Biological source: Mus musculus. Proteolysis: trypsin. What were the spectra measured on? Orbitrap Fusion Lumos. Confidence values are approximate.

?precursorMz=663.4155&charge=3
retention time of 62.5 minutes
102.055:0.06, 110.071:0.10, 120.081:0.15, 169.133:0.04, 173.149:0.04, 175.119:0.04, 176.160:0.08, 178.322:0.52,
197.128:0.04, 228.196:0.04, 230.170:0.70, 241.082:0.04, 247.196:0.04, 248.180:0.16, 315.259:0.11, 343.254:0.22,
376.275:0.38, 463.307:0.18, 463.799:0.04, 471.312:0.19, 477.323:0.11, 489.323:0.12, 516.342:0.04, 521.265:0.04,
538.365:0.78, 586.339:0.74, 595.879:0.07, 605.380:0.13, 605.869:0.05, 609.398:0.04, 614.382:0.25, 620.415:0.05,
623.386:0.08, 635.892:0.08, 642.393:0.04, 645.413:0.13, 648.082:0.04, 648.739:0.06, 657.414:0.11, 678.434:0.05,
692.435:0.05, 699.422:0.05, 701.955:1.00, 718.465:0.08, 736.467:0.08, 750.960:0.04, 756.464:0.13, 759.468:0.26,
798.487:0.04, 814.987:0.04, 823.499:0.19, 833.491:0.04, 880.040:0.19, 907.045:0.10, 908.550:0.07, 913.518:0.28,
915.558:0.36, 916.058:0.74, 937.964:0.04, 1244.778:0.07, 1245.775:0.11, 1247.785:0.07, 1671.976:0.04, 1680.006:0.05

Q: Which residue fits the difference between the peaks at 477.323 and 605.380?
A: The interval measures 128.057 and matches glutamine (Q), residue mass 128.059.

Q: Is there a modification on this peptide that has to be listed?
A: Modified: yes (a TMT 6/10/11-plex tag on the N-terminus, a TMT 6/10/11-plex tag on K7 and a TMT 6/10/11-plex tag on K11).

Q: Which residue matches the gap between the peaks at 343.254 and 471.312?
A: The difference is 128.058, which corresponds to glutamine (Q), residue mass 128.059.

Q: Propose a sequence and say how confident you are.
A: (+229.16)-LQDLVDK(+229.16)LQTK(+229.16)
Estimated confidence: confident

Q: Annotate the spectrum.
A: 701.955 (y8^2), 538.365 (y5^2), 586.339 (b3), 230.170 (whole tag), 376.275 (y1), 913.518 (b6), 759.468 (y9^2), 343.254 (b1), 471.312 (b2), 823.499 (y10^2), 605.380 (y3), 756.464 (b9^2), 645.413 (y7^2), 477.323 (y2), 315.259 (a1), 657.414 (precursor-H2O^3), 635.892 (b7^2), 718.465 (y4), 595.879 (y6^2), 699.422 (b4), 692.435 (b8^2), 814.987 (y10-NH3^2), 798.487 (b5), 750.960 (y9-NH3^2)

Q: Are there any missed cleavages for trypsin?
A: Missed sites: 1, after K7.

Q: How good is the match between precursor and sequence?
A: Referenced to the computed m/z of 663.4168, the error is -2.0 ppm.